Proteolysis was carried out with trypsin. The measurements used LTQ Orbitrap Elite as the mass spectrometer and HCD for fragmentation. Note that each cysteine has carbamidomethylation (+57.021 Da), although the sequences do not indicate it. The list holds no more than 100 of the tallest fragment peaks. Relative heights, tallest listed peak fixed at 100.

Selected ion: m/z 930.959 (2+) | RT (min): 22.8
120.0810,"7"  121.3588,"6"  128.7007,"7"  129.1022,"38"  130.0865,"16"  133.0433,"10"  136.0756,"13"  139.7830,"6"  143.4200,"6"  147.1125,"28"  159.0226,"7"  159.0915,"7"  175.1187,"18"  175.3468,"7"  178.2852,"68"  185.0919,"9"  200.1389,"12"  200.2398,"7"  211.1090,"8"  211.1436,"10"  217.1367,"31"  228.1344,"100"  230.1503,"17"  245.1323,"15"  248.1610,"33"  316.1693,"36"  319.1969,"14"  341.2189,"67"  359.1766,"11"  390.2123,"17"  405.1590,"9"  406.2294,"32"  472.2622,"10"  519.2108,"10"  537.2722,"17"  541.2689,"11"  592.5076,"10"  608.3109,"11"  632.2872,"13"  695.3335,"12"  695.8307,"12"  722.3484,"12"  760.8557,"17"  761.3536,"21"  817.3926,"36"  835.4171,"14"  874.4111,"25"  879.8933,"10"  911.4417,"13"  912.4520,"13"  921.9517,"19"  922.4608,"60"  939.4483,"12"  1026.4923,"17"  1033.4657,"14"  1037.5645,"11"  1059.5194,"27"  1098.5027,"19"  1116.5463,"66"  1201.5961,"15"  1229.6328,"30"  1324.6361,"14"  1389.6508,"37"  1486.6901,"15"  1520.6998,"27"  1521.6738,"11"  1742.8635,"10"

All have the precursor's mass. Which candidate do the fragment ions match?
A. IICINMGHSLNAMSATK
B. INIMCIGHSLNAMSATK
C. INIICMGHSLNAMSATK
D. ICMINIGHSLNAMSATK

Option B. Matched b and y ions: 14 for A, 24 for B, 19 for C and 17 for D.

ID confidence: 99%
Fragment annotation:
228.1344 b2
341.2189 b3
1116.5463 y11
922.4608 y9
129.1022 y1-H2O
1389.6508 y13
817.3926 y15²⁺
248.1610 y2
406.2294 y4
217.1367 int IM-CO
1229.6328 y12
147.1125 y1
1520.6998 y14
1059.5194 y10
874.4111 y16²⁺
761.3536 y14²⁺ M+1
921.9517 precursor-H2O²⁺
760.8557 y14²⁺
1026.4923 b9
230.1503 y2-H2O
537.2722 y5
130.0865 y1-NH3
245.1323 int IM
1324.6361 b12
319.1969 y3
632.2872 b5
939.4483 b8
200.1389 a2
722.3484 y7
695.8307 y13²⁺ M+1
695.3335 y13²⁺
608.3109 y6
359.1766 int NIM
133.0433 C(cam) immonium
472.2622 b4
405.1590 int IMC
211.1090 b2-NH3